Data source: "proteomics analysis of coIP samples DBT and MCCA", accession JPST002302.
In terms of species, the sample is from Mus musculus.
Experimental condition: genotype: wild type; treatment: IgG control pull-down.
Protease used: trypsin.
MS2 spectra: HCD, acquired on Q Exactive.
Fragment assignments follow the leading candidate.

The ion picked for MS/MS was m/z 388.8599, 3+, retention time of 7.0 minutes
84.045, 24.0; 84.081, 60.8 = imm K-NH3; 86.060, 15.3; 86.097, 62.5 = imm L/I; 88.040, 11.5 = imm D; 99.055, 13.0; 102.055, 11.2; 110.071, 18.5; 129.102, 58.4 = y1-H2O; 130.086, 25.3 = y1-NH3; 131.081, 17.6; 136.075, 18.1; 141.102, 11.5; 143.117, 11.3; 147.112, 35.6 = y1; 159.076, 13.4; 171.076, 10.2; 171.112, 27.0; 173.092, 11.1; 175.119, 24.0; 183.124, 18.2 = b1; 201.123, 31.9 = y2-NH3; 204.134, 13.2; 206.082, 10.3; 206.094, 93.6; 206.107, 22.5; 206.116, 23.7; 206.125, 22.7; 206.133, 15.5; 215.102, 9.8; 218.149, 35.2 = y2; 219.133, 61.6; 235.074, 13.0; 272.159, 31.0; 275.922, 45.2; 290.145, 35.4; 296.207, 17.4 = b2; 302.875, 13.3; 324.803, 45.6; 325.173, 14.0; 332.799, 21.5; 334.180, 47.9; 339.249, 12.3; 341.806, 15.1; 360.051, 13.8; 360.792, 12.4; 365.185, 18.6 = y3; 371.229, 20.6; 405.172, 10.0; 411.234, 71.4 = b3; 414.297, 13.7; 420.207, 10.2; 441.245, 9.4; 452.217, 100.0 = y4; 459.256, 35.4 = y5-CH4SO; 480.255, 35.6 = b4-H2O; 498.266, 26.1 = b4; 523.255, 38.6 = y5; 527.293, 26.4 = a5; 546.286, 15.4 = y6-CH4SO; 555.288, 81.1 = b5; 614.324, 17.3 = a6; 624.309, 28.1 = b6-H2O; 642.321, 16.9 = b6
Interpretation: (+26)-RLDSGSASM(ox)AK (highly likely, 85%); or another sequence or form (less likely, 15%)
Mods: an acetaldehyde adduct on the N-terminus and oxidation on M9
Calculated mass: 1163.5605 Da
Share of listed intensity explained: 50%
Protein match: Long-chain specific acyl-CoA dehydrogenase, mitochondrial (Acadl, P51174)
Measured neutral mass: 1163.558 Da